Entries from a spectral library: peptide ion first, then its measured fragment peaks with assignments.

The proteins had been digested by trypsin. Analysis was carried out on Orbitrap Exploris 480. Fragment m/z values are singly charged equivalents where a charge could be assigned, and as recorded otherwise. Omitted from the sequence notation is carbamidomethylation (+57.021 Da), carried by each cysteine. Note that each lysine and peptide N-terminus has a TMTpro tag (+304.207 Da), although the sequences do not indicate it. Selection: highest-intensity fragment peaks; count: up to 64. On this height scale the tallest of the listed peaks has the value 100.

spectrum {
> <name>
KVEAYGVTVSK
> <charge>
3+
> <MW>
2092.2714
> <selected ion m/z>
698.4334
110.031 ... 5
112.473 ... 4
113.107 ... 5
120.080 ... 15
123.574 ... 4
143.241 ... 5
173.620 ... 6
178.053 ... 20
179.418 ... 4
210.025 ... 25
227.079 ... 69
229.617 ... 5
230.170 ... 40
242.340 ... 4
305.214 ... 19 whole tag
322.240 ... 6
323.223 ... 13
329.695 ... 4
341.800 ... 5
358.474 ... 4
424.759 ... 5
438.084 ... 5
451.318 ... 17 y_1
483.316 ... 15 b_3^2
518.835 ... 8 b_4^2
538.350 ... 43 y_2
581.796 ... 6
586.368 ... 6
623.968 ... 5
637.420 ... 14 y_3
664.413 ... 11
728.935 ... 12 b_8^2
738.465 ... 24 y_4
810.509 ... 5
895.536 ... 5
961.072 ... 5
969.976 ... 5
985.320 ... 5
1093.196 ... 5
1119.692 ... 5
1159.531 ... 5
1199.720 ... 16 b_5
1256.747 ... 42 b_6
1355.816 ... 14 b_7
1781.031 ... 10
1782.026 ... 28
1933.128 ... 17
1937.148 ... 100
2016.824 ... 5
2057.963 ... 6
2093.270 ... 34 precursor
}
Chance of being right: 0.99

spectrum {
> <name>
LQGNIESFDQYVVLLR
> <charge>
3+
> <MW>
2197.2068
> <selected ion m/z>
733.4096
120.080 ... 38 Imm-F
136.075 ... 6 Imm-Y
158.092 ... 3 y_1-NH3
169.060 ... 3
172.071 ... 8 GN internal
175.118 ... 30 y_1
183.112 ... 3
199.071 ... 4
200.138 ... 3
207.112 ... 14 SF-CO internal
227.079 ... 6
235.107 ... 8 SF internal
240.133 ... 7
243.133 ... 4 IE internal
244.092 ... 7 DQ internal
263.102 ... 4 FD internal
271.176 ... 5 y_2-NH3
273.681 ... 14
283.102 ... 4
288.202 ... 11 y_2
302.192 ... 4
305.213 ... 6 whole tag
328.189 ... 3
350.133 ... 4 SFD internal
359.213 ... 7
384.259 ... 3 y_3-NH3
390.302 ... 7 a_1
393.244 ... 6
401.286 ... 18 y_3
407.155 ... 4 DQY internal
418.297 ... 47 b_1
435.324 ... 5
471.763 ... 4
478.191 ... 3 SFDQ internal
500.354 ... 25 y_4
506.223 ... 3 DQYV internal
546.354 ... 34 b_2
599.422 ... 28 y_5
603.376 ... 21 b_3
650.414 ... 6
672.398 ... 8
689.424 ... 11 a_4
700.392 ... 3 b_4-NH3
716.418 ... 7
717.417 ... 100 b_4
762.484 ... 33 y_6
802.508 ... 6 a_5
830.502 ... 35 b_5
872.533 ... 5
873.516 ... 12 y_7-NH3
890.542 ... 35 y_7
959.540 ... 19 b_6
988.544 ... 5 y_8-NH3
1005.569 ... 42 y_8
1027.563 ... 10
1029.552 ... 3 b_7-NH3
1046.576 ... 8 b_7
1152.637 ... 19 y_9
1221.655 ... 4 y_10-H2O
1239.669 ... 48 y_10
1308.671 ... 4 b_9
1350.701 ... 8 y_11-H2O
1368.710 ... 22 y_11
1599.795 ... 3 b_11
}
Chance of being right: 0.99